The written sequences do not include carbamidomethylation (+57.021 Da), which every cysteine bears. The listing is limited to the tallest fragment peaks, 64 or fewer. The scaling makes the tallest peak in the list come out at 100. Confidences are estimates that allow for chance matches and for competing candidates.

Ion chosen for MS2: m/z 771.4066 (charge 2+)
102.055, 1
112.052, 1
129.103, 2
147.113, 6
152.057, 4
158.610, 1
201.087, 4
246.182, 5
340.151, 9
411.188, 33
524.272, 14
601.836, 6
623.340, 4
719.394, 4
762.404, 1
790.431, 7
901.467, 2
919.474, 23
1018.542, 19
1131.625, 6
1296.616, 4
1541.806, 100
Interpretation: [-17.0265]-QVEALVEASKEEVK, near certain
PTMs: cyclisation to pyroglutamate on the N-terminus | Chemical formula: C67H112N16O25 | Calculated monoisotopic mass: 1540.7985 Da | Intensity explained: 96% | Source protein: Methionine--tRNA ligase (metG, Q8X7E7) | Position in protein: 539-552 | Stretches of unproven order: Q1-E3, S9-E12
Ions assigned:
1541.806: precursor
411.188: b4
919.474: y8
1018.542: y9
524.272: b5
340.151: b3
790.431: y7
1131.625: y10
601.836: y11^2
147.113: y1
246.182: y2
719.394: y6
201.087: internal EA
623.340: b6
901.467: y8-18
129.103: y1-18
102.055: Imm-E
762.404: precursor-18^2

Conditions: This sample is of Escherichia coli origin. Minicells purified and lysed; anti-GFP pull-down of MS2-GFP-bound mRNA-protein complexes; on-bead trypsin digestion, C18 stage tips; nano-UPLC (Easy-nLC1000) 240-min gradient on Q Exactive Plus, HCD; MaxQuant/Perseus analysis. Recorded for this sample: strain: chi1488 (minicell-producing); material: minicells (cell poles); extract: anti-GFP pull-down of MS2-GFP-bound RNA, on-bead tryptic digest. Cleavage enzyme: trypsin. Analysis was carried out on Q Exactive Plus. The peak lists were processed by MaxQuant, which moves fragments of known charge to their 1+ m/z.